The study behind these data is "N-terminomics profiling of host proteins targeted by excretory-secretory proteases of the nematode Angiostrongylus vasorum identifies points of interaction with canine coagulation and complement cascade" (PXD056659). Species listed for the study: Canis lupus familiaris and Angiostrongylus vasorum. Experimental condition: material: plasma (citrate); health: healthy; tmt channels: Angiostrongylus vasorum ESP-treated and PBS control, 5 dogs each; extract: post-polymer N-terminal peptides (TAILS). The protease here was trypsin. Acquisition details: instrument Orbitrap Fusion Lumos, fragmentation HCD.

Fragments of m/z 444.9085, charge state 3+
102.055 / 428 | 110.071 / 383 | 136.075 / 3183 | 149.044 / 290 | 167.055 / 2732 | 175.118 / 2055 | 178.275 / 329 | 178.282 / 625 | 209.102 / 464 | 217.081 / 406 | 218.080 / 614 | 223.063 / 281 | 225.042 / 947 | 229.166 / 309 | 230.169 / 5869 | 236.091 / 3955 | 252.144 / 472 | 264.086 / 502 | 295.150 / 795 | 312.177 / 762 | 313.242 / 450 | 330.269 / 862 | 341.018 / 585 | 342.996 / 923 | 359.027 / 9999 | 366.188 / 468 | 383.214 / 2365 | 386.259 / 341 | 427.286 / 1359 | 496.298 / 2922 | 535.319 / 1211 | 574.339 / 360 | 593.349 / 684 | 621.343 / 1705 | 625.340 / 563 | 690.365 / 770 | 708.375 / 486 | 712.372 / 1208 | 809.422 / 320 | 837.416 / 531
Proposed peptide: [+229.1629]-YK[+100.0160]SEIAHR (90%)
Modified residues: a TMT 6/10/11-plex tag on the N-terminus and succinylation on K2
Elemental formula: C56[13C]4H94N15[15N]O18
Calculated mass: 1331.7037 Da
Mass error: +0.0 ppm
Observed mass: 1331.704 Da
Interpreted peaks:
imm E	102.055
imm H	110.071
imm Y	136.075
y_1	175.118
tag ion	230.169
y_2-NH3	295.150
y_2	312.177
y_3-NH3	366.188
y_3	383.214
y_4	496.298
a_2	593.349
b_2	621.343
y_5	625.340
b_3-H2O	690.365
b_3	708.375
y_6	712.372
a_4	809.422
b_4	837.416